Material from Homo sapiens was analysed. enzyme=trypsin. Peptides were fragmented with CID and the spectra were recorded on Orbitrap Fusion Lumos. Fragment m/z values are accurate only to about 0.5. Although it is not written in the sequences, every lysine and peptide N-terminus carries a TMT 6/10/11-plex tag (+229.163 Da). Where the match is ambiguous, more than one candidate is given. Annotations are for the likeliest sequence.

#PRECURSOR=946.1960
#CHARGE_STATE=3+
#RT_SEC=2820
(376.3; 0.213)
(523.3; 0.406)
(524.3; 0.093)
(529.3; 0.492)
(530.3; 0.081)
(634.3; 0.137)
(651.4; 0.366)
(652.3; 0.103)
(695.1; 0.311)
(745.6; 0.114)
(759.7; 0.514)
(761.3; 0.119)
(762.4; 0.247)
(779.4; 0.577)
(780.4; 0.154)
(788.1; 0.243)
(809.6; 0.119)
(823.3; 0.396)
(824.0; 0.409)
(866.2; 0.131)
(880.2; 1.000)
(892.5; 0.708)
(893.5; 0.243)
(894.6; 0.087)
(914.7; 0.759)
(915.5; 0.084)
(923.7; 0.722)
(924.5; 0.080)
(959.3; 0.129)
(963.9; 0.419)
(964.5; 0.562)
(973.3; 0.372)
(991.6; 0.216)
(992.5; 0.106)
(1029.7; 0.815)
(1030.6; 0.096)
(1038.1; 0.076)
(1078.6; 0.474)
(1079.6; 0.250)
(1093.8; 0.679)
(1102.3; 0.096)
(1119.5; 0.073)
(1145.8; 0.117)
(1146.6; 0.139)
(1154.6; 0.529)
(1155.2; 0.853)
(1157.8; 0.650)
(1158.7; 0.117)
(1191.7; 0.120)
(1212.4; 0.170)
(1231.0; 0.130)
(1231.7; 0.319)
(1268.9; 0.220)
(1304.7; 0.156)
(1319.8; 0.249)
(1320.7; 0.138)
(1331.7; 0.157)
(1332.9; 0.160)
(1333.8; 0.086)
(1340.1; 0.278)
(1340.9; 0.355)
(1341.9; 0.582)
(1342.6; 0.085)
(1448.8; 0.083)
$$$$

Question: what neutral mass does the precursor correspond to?
Neutral mass: 2835.566 Da; formula: (m/z − 1.00728) × 3.

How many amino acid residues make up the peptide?
Residues: 21.

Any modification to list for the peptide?
No reportable modification.

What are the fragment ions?
mz,ion
376.3,y1
523.3,y2
524.3,y2 isotope
529.3,b3
530.3,b3 isotope
634.3,y3-NH3
651.4,y3
652.3,y3 isotope
695.1,b10(2+)
759.7,b11(2+)
762.4,y4-NH3
779.4,y4
780.4,y4 isotope
788.1,b12(2+)
823.3,b13(2+)
880.2,b14(2+)
892.5,y5
893.5,y5 isotope
914.7,b15-H2O(2+)
923.7,b15(2+)
973.3,b16(2+)
991.6,y6
992.5,y6 isotope
1029.7,b17(2+)
1078.6,y7
1079.6,y7 isotope
1093.8,b18(2+)
1119.5,y17(2+)
1145.8,y18-H2O(2+) or b8
1154.6,y18(2+)
1157.8,b19(2+)
1191.7,y8
1212.4,y19(2+)
1231.0,b20(2+)
1268.9,y20(2+)
1319.8,y10
1320.7,y10 isotope
1448.8,y11

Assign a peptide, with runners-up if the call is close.
1. AIDALREFNEEGALSVLQQFK (confidence 0.99)

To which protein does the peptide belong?
Heterogeneous nuclear ribonucleoprotein R (HNRNPR, O43390), residues 64 to 84.

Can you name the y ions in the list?
y1, y2, y3, y4, y5, y6, y7, y8, y10, y11, y17, y18, y19 and y20.

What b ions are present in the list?
b3, b10, b11, b12, b13, b14, b15, b16, b17, b18, b19 and b20.